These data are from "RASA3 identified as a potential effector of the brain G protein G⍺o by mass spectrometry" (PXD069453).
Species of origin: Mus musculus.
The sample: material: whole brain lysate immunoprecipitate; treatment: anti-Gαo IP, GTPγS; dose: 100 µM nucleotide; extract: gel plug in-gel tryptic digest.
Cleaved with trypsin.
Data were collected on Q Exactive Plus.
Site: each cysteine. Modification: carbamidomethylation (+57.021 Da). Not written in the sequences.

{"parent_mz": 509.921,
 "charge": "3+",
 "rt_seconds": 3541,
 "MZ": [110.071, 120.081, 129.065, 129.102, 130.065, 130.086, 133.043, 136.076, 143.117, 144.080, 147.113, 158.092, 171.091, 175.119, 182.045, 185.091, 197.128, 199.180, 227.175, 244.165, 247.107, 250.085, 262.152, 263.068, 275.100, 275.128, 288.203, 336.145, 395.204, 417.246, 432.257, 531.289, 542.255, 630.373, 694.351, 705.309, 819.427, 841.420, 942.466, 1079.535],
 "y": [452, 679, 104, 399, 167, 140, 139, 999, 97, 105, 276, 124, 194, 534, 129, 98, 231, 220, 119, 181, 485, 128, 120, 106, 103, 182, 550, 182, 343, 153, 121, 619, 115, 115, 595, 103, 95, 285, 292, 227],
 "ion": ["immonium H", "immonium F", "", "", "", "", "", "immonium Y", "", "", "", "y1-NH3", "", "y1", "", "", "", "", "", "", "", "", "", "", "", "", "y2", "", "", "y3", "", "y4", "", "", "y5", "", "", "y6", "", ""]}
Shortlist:
1) [+26.0157]-IWHHSFYNELR [moderate, 75%]